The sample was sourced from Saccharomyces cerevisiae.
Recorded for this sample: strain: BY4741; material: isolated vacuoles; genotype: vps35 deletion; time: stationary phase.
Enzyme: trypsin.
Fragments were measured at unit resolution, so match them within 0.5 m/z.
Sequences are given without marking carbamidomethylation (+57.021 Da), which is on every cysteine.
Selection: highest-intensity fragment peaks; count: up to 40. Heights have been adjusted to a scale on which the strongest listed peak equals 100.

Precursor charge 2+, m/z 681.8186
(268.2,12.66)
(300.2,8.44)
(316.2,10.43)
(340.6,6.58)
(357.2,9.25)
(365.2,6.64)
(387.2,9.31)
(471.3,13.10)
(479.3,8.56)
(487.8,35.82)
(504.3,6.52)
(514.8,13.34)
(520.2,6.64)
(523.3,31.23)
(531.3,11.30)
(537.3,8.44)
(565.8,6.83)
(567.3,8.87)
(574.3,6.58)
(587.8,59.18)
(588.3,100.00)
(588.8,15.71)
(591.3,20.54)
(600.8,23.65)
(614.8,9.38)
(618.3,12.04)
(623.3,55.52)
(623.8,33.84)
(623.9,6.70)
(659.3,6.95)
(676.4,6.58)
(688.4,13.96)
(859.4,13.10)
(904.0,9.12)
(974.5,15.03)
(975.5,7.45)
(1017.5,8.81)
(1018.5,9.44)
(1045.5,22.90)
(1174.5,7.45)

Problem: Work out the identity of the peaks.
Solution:
  300.2 y3-H2O
  316.2 b3-H2O
  471.3 b4
  487.8 b9²⁺
  504.3 y5
  523.3 b10²⁺
  574.3 y6-NH3
  587.8 b11²⁺ or y11-H2O²⁺
  591.3 y6
  618.3 b5
  623.3 b12²⁺
  688.4 y7
  859.4 b8
  974.5 b9
  975.5 b9+i
  1017.5 a10
  1045.5 b10

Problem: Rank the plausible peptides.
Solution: LGYHFGPSDAEAV
Estimated confidence: very high

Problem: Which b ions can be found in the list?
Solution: b4, b5, b8, b9, b10 and b12.

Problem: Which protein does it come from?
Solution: Protein MRH1 (MRH1, Q12117), residues 268 to 280.

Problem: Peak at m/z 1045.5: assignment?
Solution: For m/z 1045.5, the assignment is b10: the first 10 residues (LGYHFGPSDA), charge 1+.